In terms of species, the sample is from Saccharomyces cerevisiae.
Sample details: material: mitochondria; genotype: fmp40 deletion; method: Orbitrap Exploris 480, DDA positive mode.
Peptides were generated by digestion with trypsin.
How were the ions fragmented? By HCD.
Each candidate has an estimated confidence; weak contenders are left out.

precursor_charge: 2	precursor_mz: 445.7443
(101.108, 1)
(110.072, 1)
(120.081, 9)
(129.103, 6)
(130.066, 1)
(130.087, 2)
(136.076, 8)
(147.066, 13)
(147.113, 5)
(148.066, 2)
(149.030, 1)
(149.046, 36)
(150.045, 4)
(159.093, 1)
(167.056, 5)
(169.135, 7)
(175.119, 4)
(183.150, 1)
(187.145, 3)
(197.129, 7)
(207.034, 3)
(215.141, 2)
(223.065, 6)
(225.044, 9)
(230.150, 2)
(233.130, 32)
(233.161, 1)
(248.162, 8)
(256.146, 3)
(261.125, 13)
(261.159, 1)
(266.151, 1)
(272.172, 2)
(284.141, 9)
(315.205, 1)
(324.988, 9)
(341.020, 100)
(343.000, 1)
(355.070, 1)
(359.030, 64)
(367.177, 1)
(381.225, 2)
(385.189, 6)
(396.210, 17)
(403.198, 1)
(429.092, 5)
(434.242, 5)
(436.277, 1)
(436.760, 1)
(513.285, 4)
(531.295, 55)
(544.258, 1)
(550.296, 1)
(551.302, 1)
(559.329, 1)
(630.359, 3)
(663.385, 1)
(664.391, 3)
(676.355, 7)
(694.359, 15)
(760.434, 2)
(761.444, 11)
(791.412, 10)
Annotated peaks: 531.30 is y4; 396.21 is y6^2; 694.36 is y5; 791.41 is y6; 248.16 is y2; 136.08 is immonium Y; 197.13 is b2; 169.14 is a2; 129.10 is y1-18; 385.19 is internal PWT; 147.11 is y1; 434.24 is y3; 513.29 is y4-18; 130.09 is y1-17; 230.15 is y2-18; 544.26 is internal PYPW; 159.09 is immonium W; 367.18 is internal PWT-18; 101.11 is immonium K; 266.15 is y4^2
Likeliest peptide: VPYPWTK [0.99]
Mods: none
Intensity explained: 30%
Backbone bonds with an ion: 6 of 6
Protein: Small ribosomal subunit protein mS47 (EHD3, P28817)
Protein positions: 385-391
Taxon: Saccharomyces cerevisiae
Neutral mass: 889.474 Da
Residues the ladder does not order: none